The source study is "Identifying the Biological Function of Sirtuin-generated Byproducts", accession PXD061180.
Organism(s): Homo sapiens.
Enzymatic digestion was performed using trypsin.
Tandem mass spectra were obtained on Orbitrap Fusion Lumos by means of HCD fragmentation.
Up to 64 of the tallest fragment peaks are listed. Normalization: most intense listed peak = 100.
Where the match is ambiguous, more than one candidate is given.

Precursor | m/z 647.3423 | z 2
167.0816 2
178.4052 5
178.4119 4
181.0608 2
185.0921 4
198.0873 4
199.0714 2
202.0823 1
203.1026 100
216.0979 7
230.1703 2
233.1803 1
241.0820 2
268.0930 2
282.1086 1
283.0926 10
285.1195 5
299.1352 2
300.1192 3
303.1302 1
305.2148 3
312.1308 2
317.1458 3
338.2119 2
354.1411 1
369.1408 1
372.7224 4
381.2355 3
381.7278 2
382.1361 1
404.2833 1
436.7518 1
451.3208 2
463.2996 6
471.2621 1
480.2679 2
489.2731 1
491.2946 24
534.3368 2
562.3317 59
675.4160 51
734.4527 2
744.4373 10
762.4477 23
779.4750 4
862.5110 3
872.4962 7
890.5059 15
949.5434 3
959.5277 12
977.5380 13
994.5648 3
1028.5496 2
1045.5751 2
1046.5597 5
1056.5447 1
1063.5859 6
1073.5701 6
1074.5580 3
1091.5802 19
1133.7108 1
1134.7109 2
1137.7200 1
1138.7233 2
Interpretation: [TMTpro]-WALSQSNPS
Est. probability: 99%
Could also be: none
Chemical formula: C51[13C]7H89N13[15N]2O18 | Cleavages seen: 7 of 8 | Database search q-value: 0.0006 | Species: Homo sapiens
Fragment assignments: y2 = 203.1026; b2 = 562.3317; b3 = 675.4160; b1 = 491.2946; b4 = 762.4477; b7 = 1091.5802; b5 = 890.5059; b6 = 977.5380; b6-H2O = 959.5277; b4-H2O = 744.4373; SQ internal = 216.0979; b5-H2O = 872.4962; a7 = 1063.5859; a1 = 463.2996; b7-H2O = 1073.5701; SQS-H2O internal = 285.1195; y2-H2O = 185.0921; SQ-H2O internal = 198.0873; a5 = 862.5110; b7-NH3 = 1074.5580; y3-NH3 = 300.1192; y3 = 317.1458; whole tag = 305.2148; a6 = 949.5434; a4 = 734.4527; a2 = 534.3368; y3-H2O = 299.1352; SN internal = 202.0823; SQS internal = 303.1302